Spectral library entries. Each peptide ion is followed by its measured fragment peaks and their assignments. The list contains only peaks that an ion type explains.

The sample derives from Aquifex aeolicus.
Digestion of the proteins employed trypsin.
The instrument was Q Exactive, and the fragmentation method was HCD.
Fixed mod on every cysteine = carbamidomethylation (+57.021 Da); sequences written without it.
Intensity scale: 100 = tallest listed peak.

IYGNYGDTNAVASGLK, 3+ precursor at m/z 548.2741
171.113|11 [int. AV] 172.072|10 [int. GN] 198.087|10 [int. TN-H2O] 216.097|15 [int. TN] 249.160|46 [a2] 277.154|19 [b2] 317.217|14 [y3] 335.135|16 [int. YGN]
404.250|33 [y4] 448.217|13 [b4] 475.287|100 [y5] 574.356|61 [y6] 611.282|10 [b5] 645.392|50 [y7] 759.433|27 [y8] 783.327|12 [b7]
Confidence in the match: 99%

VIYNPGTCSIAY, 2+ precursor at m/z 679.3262
182.081|100 [y1] 185.129|7 [int. IA] 185.165|43 [a2] 201.123|7 [int. SI] 213.160|35 [b2] 235.107|8 [y2-H2O] 253.118|59 [y2] 278.113|14 [int. YN]
376.223|10 [b3] 416.159|12 [int. PGTC] 490.265|18 [b4] 503.191|9 [int. PGTCS] 644.339|6 [b6] 728.358|7 [b7-NH3] 745.386|8 [b7] 868.384|14 [y8]
974.437|18 [b9-H2O] 975.424|13 [b9-NH3] 992.448|20 [b9]
Confidence in the match: 99%

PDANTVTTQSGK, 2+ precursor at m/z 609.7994
185.092|43 [a2] 213.087|100 [b2] 284.124|53 [b3] 291.168|31 [y3] 398.169|30 [b4] 520.270|42 [y5] 621.322|64 [y6] 720.391|53 [y7]
821.440|59 [y8] 935.476|46 [y9] 1006.519|53 [y10] 1103.529|21 [y11-H2O] 1121.542|70 [y11]
Confidence in the match: 99%